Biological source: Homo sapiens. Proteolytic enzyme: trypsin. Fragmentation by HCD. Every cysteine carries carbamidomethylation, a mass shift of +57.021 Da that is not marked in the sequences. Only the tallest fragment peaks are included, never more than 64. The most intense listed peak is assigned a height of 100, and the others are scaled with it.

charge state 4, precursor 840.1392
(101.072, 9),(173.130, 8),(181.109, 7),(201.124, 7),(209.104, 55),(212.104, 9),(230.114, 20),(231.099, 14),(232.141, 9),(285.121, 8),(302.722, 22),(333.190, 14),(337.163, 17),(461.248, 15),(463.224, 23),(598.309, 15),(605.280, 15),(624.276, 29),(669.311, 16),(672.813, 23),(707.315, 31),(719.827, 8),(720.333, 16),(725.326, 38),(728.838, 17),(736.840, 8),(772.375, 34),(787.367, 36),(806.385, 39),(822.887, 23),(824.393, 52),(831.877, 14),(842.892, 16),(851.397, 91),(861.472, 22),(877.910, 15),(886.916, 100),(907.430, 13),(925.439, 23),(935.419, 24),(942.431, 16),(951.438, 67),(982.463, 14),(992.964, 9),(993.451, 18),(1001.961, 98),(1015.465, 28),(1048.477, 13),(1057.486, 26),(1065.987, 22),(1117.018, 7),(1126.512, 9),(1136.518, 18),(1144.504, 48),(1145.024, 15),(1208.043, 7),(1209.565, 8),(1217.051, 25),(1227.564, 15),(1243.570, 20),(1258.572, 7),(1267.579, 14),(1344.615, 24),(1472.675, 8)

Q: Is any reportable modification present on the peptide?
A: Yes, specifically deamidation on Q16.

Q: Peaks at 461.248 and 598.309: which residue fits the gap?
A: The gap equals 137.061 and corresponds to histidine (H), which has a residue mass of 137.059.

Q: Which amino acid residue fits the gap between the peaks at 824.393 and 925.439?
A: Gap 101.046: threonine (T), residue mass 101.048.

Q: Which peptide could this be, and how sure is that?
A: AHQTGETVTGSGTQTQ(deam)AGATQTVEQDSSHQTGR
Match probability: 0.99

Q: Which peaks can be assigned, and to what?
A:
  886.916 y17^2
  1001.961 y19^2
  851.397 y16^2
  951.438 y18^2
  209.104 b2
  824.393 b8
  1144.504 y10
  806.385 b8-H2O
  725.326 b7
  787.367 y14^2
  772.375 y7
  707.315 b7-H2O
  624.276 b6
  1015.465 y9
  1057.486 y20-NH3^2
  1217.051 y24^2
  1344.615 y12
  672.813 y12^2
  822.887 y15^2
  925.439 b9
  463.224 b9^2
  1065.987 y20^2
  1243.570 y11
  230.114 internal QT
  1136.518 y22-NH3^2
  993.451 y19-NH3^2
  337.163 b3
  728.838 b15^2
  720.333 b15-NH3^2
  669.311 b14-H2O^2
  942.431 y18-H2O^2
  1227.564 b13
  461.248 y4
  598.309 y5
  1145.024 y22^2
  605.280 b13-H2O^2
  877.910 y17-H2O^2
  231.099 internal ET
  1267.579 y25^2
  333.190 y3
  982.463 b10
  907.430 b9-H2O
  101.072 immonium Q
  232.141 y2
  992.964 y19-H2O^2
  1126.512 b12
  212.104 internal QT-H2O
  736.840 y13^2
  173.130 internal TV-CO
  1472.675 y13
  1209.565 b13-H2O
  1208.043 y24-H2O^2
  1258.572 y25-H2O^2
  201.124 internal TV
  181.109 a2

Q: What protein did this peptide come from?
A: Cornulin (CRNN, Q9UBG3), residues 220 to 252.

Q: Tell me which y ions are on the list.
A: y2, y3, y4, y5, y7, y9, y10, y11, y12, y13, y14, y15, y16, y17, y18, y19, y20, y22, y24 and y25.